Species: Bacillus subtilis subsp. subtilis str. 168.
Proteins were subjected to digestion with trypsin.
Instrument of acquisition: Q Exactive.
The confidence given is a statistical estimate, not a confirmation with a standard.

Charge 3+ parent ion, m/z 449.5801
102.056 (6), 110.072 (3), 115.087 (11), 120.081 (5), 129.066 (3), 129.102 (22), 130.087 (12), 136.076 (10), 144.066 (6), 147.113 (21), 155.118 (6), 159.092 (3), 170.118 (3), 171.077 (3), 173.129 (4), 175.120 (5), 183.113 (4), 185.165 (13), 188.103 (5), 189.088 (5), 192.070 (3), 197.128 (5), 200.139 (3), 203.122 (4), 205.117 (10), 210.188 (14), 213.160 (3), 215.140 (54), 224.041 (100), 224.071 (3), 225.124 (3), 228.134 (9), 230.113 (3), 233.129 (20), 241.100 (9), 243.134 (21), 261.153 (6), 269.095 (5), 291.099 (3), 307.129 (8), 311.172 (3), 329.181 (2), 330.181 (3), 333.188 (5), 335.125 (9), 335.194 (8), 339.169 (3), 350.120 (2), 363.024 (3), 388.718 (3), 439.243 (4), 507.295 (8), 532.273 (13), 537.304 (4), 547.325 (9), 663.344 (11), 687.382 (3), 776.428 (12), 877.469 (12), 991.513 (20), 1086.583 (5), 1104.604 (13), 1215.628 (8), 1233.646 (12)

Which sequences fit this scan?
IELNTLGRDTSK (very strong, 99%)

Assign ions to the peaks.
imm E = 102.056, y1-H2O = 129.102, y1-NH3 = 130.087, y1 = 147.113, y3-H2O++ = 159.092, a2 = 215.140, b2-H2O = 225.124, b2 = 243.134, LNT-H2O internal = 311.172, LNT internal = 329.181, y3 = 335.194, y7++ = 388.718, y8++ = 439.243, y6 = 663.344, y7 = 776.428, y8 = 877.469, y9 = 991.513, y10-H2O = 1086.583, y10 = 1104.604, y11-H2O = 1215.628, y11 = 1233.646

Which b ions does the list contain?
b2.

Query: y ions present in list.
y1, y3, y6, y7, y8, y9, y10 and y11.

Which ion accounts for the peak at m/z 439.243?
The ion observed at m/z 439.243 is y8++. It represents the last 8 residues (TLGRDTSK), charge 2+.

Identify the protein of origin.
Asparagine--tRNA ligase (asnS, P39772), residues 255 to 266.